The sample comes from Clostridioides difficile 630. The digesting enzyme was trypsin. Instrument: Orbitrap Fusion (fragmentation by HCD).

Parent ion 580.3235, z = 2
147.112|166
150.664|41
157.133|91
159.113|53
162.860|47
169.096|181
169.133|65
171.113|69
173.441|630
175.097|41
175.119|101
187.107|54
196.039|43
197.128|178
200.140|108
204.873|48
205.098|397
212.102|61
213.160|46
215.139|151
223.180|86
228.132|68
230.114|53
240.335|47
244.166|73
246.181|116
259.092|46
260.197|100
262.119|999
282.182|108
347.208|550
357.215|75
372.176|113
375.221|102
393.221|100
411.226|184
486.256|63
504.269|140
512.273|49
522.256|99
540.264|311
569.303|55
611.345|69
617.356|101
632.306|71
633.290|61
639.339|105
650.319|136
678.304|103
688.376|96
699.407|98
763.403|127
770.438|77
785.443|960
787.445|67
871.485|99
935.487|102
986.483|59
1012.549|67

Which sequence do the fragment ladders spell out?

Since the precursor at m/z 580.3235 has charge 2+, its neutral mass is 1158.632 Da.

Reading the y ions from the C-terminus, with water plus a proton (19.018) as the start:
y1 147.112: +128.094 = K
y2 246.181: +99.069 = V
y3 375.221: +129.040 = E
y4 504.269: +129.048 = E
y5 617.356: +113.087 = L/I
y6 688.376: +71.020 = A
y7 785.443: +97.067 = P
Step from the last y ion to MH+: 374.20 = a gap of unknown composition

b series, read from the N-terminus, starting from a proton (1.007):
b2 205.098: +204.091 = a gap consistent with F + G
b3 262.119: +57.021 = G

Joining the ladders at b 262.119 and y 785.443: 113.08 = L/I

Together the steps give [gap 204.091]GLPALEEVK, with each open stretch written as its mass. I and L are not distinguished.

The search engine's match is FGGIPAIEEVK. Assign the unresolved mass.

204.091 = FG (calculated 204.090)
The peptide's calculated mass is 1158.628 Da.

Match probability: 99%
Fragment annotation: y1 at 147.112, b2 at 205.098, int(GGI) at 228.132, y2 at 246.181, b3 at 262.119, int(IPA) at 282.182, y3-H2O at 357.215, int(IEE) at 372.176, y3 at 375.221, y7 2+ at 393.221, int(PAIE) at 411.226, y4-H2O at 486.256, y4 at 504.269, int(PAIEE) at 540.264, y5 at 617.356, y6 at 688.376, y7 at 785.443, y10 at 1012.549